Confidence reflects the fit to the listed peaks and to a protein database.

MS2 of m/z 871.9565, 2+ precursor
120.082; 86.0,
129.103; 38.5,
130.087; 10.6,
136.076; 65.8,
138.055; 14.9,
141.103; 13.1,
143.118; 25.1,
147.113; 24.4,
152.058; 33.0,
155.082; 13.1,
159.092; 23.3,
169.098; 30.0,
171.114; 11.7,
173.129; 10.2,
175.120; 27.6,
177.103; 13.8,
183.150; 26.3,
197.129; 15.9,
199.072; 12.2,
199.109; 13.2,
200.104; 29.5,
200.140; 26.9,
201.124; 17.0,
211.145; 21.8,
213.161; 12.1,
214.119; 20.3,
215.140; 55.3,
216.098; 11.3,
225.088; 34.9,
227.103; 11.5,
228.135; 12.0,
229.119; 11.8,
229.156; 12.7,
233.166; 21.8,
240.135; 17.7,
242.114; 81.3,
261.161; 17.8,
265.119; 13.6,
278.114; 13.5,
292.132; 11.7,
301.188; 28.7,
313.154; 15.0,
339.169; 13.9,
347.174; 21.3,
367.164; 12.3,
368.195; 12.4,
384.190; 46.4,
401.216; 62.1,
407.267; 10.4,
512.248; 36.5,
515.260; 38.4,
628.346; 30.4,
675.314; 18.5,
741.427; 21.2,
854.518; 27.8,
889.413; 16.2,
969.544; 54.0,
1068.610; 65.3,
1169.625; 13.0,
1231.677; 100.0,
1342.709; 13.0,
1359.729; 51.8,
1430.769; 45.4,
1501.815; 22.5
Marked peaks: 175.120 -> y1 +R, 401.216 -> y3 +PE, 515.260 -> y4 +N, 628.346 -> y5 +L, 741.427 -> y6 +L, 854.518 -> y7 +L, 969.544 -> y8 +D, 1068.610 -> y9 +V, 1231.677 -> y10 +Y, 1359.729 -> y11 +Q, 1430.769 -> y12 +A, 1501.815 -> y13 +A, 242.114 -> b2 +(+57.02)-SP, 313.154 -> b3 +A, 384.190 -> b4 +A, 512.248 -> b5 +Q, 675.314 -> b6 +Y, 889.413 -> b8 +VD, 1342.709 -> b12, 214.119 -> a2, 141.103 -> internal-PA-CO, 169.098 -> internal-PA, 199.109 -> internal-PE-CO, 200.104 -> internal-AQ, 200.140 -> internal-LN-CO, 201.124 -> internal-DL-CO, 227.103 -> internal-PE, 228.135 -> internal-LN, 229.119 -> internal-DL, 240.135 -> internal-PAA, 292.132 -> internal-QY, 368.195 -> internal-PAAQ, 136.076 -> imm(Y)
Likeliest peptide: (+57.02)-SPAAQYVDLLLNPER
Confidence: about even

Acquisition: Origin (species): Mus musculus. The sample: strain: NOD; material: pancreatic islets. Protease used: trypsin. MS used: timsTOF. Fragments with a clear isotope pattern were recalculated as singly charged ions.